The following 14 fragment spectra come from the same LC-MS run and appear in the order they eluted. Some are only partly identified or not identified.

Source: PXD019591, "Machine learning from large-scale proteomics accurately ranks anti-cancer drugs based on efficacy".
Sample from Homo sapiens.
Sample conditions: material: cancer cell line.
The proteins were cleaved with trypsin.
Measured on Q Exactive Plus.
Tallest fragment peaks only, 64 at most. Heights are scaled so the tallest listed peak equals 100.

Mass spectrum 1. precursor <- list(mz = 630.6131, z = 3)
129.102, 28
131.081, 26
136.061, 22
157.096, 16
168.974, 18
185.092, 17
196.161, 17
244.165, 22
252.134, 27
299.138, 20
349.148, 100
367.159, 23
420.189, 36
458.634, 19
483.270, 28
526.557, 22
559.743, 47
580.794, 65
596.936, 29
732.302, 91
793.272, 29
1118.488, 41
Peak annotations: 131.081 = y(2)²⁺ | 1118.488 = b(8) | 559.743 = b(8)²⁺ | 129.102 = y(1)-H2O
Interpretation: S(ph)IKYSIWC(cam)STEHGNK, probability 35%; else SIKY(ph)SIWC(cam)STEHGNK, probability 20%
Localization is not certain.

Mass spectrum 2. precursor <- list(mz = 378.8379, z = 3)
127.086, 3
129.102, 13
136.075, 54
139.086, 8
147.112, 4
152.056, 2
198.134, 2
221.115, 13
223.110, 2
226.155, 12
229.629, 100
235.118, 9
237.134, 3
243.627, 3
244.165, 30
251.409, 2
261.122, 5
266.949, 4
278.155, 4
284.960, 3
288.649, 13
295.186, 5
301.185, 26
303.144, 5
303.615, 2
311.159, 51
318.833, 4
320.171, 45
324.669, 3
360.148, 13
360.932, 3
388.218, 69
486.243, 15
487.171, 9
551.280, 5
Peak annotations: 147.112 = y(1) | 244.165 = y(2) | 301.185 = y(3) | 388.218 = y(4) | 551.280 = y(5) | 324.669 = y(6)²⁺ | 320.171 = b(2) | 487.171 = b(3) | 129.102 = y(1)-H2O | 226.155 = y(2)-H2O | 303.144 = b(2)-NH3 | 486.243 = b(4)-H3PO4 | 243.627 = b(4)-H3PO4²⁺ | 261.122 = PY internal | 136.075 = imm Y
Interpretation: YRS(ph)PYSGPK, probability 99%

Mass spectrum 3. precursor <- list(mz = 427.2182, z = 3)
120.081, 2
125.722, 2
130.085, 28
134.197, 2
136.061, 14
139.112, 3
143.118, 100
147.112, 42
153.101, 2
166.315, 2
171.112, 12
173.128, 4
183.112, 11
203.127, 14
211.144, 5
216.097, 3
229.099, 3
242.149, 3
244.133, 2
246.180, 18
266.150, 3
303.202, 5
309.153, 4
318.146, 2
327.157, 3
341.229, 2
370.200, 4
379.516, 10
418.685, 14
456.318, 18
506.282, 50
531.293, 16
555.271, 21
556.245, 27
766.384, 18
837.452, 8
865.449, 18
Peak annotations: 147.112 = y(1) | 246.180 = y(2) | 456.318 = y(4) | 555.271 = y(9)²⁺ | 171.112 = b(2) | 130.085 = y(1)-NH3 | 506.282 = y(9)-H3PO4²⁺ | 153.101 = b(2)-H2O | 143.118 = a(2) | 211.144 = PL internal | 216.097 = SQ internal
Interpretation: GISQDRS(ph)PLVK, probability 90%; else GIS(ph)QDRSPLVK, probability 10%
Localization is not certain.

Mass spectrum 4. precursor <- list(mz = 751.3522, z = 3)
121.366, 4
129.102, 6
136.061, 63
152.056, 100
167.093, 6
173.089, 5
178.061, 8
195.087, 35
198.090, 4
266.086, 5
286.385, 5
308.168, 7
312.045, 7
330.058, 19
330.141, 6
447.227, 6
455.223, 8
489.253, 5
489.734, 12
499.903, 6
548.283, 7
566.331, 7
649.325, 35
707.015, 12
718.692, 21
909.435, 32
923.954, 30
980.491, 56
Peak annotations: 447.227 = y(4) | 548.283 = y(5) | 649.325 = y(6) | 909.435 = y(8) | 455.223 = y(8)²⁺ | 195.087 = b(2) | 308.168 = b(3) | 489.734 = y(9)-H3PO4²⁺ | 923.954 = y(17)-H3PO4²⁺ | 980.491 = y(18)-H3PO4²⁺ | 167.093 = a(2) | 718.692 = precursor-H3PO4³⁺
Interpretation: GHLSRPEAQSLS(ph)PYTTSANR, probability 75%; else GHLSRPEAQS(ph)LSPYTTSANR, probability 10%
Localization is not certain.

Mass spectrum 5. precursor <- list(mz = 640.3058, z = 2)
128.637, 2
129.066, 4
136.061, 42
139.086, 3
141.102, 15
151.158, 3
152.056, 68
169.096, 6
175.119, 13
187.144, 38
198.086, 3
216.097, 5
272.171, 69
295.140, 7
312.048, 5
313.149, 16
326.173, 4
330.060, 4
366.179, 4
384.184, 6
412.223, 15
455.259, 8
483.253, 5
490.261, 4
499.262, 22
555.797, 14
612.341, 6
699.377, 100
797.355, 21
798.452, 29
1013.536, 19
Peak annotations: 175.119 = y(1) | 272.171 = y(2) | 797.355 = y(7) | 169.096 = b(2) | 384.184 = b(4) | 483.253 = b(5) | 412.223 = y(4)-H3PO4 | 499.262 = y(5)-H3PO4 | 612.341 = y(6)-H3PO4 | 699.377 = y(7)-H3PO4 | 798.452 = y(8)-H3PO4 | 1013.536 = y(10)-H3PO4 | 555.797 = y(11)-H3PO4²⁺ | 366.179 = b(4)-H2O | 141.102 = a(2) | 455.259 = a(5) | 198.086 = SQ-H2O internal | 216.097 = SQ internal | 295.140 = PSQ-H2O internal | 313.149 = PSQ internal
Interpretation: APSQVSISAS(ph)PR, probability 90%; else APSQVSIS(ph)ASPR, probability 5%
Localization is not certain.

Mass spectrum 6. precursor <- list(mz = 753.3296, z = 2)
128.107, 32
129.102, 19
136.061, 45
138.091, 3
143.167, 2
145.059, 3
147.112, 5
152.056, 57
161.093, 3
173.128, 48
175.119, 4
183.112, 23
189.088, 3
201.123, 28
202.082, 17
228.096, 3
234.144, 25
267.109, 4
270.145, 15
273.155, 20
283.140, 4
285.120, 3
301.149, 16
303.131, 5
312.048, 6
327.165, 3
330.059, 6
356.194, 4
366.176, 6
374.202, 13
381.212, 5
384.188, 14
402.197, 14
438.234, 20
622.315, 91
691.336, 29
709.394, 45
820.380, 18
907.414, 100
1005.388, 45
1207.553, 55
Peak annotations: 147.112 = y(1) | 234.144 = y(2) | 381.212 = y(3) | 438.234 = y(4) | 622.315 = y(6) | 1005.388 = y(9) | 201.123 = b(2) | 402.197 = b(5) | 129.102 = y(1)-H2O | 691.336 = y(7)-H3PO4 | 820.380 = y(8)-H3PO4 | 907.414 = y(9)-H3PO4 | 1207.553 = y(13)-H3PO4 | 183.112 = b(2)-H2O | 270.145 = b(3)-H2O | 327.165 = b(4)-H2O | 384.188 = b(5)-H2O | 173.128 = a(2) | 374.202 = a(5) | 145.059 = SG internal | 161.093 = TS-CO internal | 189.088 = TS internal | 202.082 = SGG internal | 301.149 = SGGV internal | 303.131 = TSGG internal
Interpretation: VTSGGVSES(ph)PSGFSK, probability 98%

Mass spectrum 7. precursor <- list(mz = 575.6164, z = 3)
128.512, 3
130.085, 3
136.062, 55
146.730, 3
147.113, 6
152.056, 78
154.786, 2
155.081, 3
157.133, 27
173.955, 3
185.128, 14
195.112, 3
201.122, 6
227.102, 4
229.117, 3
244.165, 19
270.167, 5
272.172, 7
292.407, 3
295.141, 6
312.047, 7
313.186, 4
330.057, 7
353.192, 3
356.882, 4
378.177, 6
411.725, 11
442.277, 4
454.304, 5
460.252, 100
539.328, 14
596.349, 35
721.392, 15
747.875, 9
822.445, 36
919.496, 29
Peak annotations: 272.172 = y(2) | 442.277 = y(4) | 539.328 = y(5) | 270.167 = y(5)²⁺ | 596.349 = y(6) | 822.445 = y(8) | 411.725 = y(8)²⁺ | 919.496 = y(9) | 460.252 = y(9)²⁺ | 185.128 = b(2) | 313.186 = b(3) | 157.133 = a(2) | 155.081 = GP internal | 195.112 = PP internal | 227.102 = PE internal
Interpretation: ALQTS(ph)PQPPEGPGLPR, probability 80%; else ALQT(ph)SPQPPEGPGLPR, probability 20%
Localization is not certain.

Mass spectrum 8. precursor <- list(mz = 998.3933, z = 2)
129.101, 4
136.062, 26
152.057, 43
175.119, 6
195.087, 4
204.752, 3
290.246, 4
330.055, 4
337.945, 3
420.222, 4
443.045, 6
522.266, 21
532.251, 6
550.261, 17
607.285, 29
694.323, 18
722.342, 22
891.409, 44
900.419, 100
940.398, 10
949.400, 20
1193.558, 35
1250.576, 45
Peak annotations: 175.119 = y(1) | 420.222 = y(4) | 722.342 = y(7) | 550.261 = b(5) | 607.285 = b(6) | 694.323 = b(7) | 532.251 = b(5)-H2O | 522.266 = a(5) | 949.400 = precursor-H3PO4²⁺
Interpretation: (pyro)-QSLTHGSS(ph)GY(ph)INSTGSTR, probability 45%; else (pyro)-QSLTHGS(ph)S(ph)GYINSTGSTR, probability 20%; else (pyro)-QSLTHGS(ph)SGY(ph)INSTGSTR, probability 10%
Localization is not certain.

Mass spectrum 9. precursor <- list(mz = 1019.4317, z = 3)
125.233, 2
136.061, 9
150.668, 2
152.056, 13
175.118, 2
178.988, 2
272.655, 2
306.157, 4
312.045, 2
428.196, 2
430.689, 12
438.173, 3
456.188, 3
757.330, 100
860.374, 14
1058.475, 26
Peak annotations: 175.118 = y(1) | 306.157 = y(2) | 860.374 = y(7) | 430.689 = y(7)²⁺ | 1058.475 = y(9) | 757.330 = y(13)²⁺ | 456.188 = PPC(cam)T internal
Interpretation: YSLADQTSGDQS(ph)PLPPC(cam)TPTPPC(cam)AEMR, probability 35%; else YS(ph)LADQTSGDQSPLPPC(cam)TPTPPC(cam)AEMR, probability 10%; else YSLADQTS(ph)GDQSPLPPC(cam)TPTPPC(cam)AEMR, probability 5%
Localization is not certain.

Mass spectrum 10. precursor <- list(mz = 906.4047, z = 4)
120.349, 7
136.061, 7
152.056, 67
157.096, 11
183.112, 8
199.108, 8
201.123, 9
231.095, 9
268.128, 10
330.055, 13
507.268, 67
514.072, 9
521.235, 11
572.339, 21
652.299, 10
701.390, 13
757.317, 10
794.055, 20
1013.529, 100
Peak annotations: 572.339 = y(6) | 701.390 = y(7) | 1013.529 = y(10) | 507.268 = y(10)²⁺ | 201.123 = a(2) | 199.108 = PT internal
Interpretation: EVDPS(ph)TGELQSLQM(ox)PESEGPSSLDPSQEGPTGLK, probability 15%; else EVDPSTGELQSLQM(ox)PESEGPSS(ph)LDPSQEGPTGLK, probability 10%; else EVDPSTGELQS(ph)LQM(ox)PESEGPSSLDPSQEGPTGLK, probability 10%; else EVDPSTGELQSLQM(ox)PES(ph)EGPSSLDPSQEGPTGLK, probability 10%
Localization is not certain.

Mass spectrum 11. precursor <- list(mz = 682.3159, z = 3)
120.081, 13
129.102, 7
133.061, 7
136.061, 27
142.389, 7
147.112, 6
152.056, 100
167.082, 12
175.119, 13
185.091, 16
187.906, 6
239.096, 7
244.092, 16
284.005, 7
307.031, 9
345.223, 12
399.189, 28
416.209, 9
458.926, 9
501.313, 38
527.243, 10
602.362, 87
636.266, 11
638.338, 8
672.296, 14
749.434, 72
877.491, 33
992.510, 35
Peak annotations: 175.119 = y(1) | 345.223 = y(3) | 501.313 = y(5) | 602.362 = y(6) | 749.434 = y(7) | 877.491 = y(8) | 992.510 = y(9) | 638.338 = y(12)²⁺ | 672.296 = b(8)-H3PO4 | 167.082 = PS-H2O internal | 185.091 = PS internal | 244.092 = DQ internal | 399.189 = PSVD internal | 527.243 = PSVDQ internal | 120.081 = imm F
Interpretation: GSGSQSS(ph)VPSVDQFTGVGIR, probability 25%; else GSGS(ph)QSSVPSVDQFTGVGIR, probability 20%; else GSGSQS(ph)SVPSVDQFTGVGIR, probability 20%; else GS(ph)GSQSSVPSVDQFTGVGIR, probability 20%
Localization is not certain.

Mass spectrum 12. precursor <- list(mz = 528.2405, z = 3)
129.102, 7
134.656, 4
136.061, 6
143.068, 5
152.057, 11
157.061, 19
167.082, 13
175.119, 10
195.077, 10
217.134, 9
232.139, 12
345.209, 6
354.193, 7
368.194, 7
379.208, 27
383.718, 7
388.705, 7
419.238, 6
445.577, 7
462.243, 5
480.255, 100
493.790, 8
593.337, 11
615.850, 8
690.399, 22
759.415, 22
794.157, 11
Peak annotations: 175.119 = y(1) | 232.139 = y(2) | 379.208 = y(3) | 480.255 = y(4) | 593.337 = y(5) | 690.399 = y(6) | 462.243 = y(4)-H2O | 759.415 = y(7)-H3PO4 | 493.790 = y(9)-H3PO4²⁺ | 615.850 = y(11)-H3PO4²⁺ | 157.061 = b(2)-H3PO4
Interpretation: SS(ph)PFKVS(ph)PLTFGR, probability 80%; else S(ph)SPFKVS(ph)PLTFGR, probability 15%
Localization is not certain.

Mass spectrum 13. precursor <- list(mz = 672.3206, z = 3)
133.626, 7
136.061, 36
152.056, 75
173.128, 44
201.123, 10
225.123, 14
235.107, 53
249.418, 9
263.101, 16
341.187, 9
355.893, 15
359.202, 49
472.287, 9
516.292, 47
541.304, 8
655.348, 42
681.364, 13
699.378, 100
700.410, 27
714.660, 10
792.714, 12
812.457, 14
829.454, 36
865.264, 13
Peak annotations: 359.202 = y(3) | 472.287 = y(4) | 263.101 = b(2) | 341.187 = y(3)-H2O | 541.304 = y(5)-H3PO4 | 699.378 = y(7)-H3PO4 | 812.457 = y(8)-H3PO4 | 235.107 = a(2)
Interpretation: DFLSNEASLGAIGTS(ph)LPSR, probability 65%; else DFLSNEASLGAIGT(ph)SLPSR, probability 25%
Localization is not certain.

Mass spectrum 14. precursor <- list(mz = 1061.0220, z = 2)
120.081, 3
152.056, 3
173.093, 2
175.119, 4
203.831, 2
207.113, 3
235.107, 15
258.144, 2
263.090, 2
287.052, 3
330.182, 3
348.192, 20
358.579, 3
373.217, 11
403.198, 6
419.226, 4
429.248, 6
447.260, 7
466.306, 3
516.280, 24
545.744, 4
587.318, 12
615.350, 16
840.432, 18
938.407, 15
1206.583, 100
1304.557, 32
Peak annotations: 175.119 = y(1) | 373.217 = y(3) | 938.407 = y(8) | 1304.557 = y(12) | 235.107 = b(2) | 348.192 = b(3) | 447.260 = b(4) | 840.432 = y(8)-H3PO4 | 1206.583 = y(12)-H3PO4 | 330.182 = b(3)-H2O | 429.248 = b(4)-H2O | 587.318 = b(6)-H2O | 207.113 = a(2) | 258.144 = VAS internal | 120.081 = imm F
Interpretation: SFLVASVLPGPDGNINS(ph)PTR, probability 90%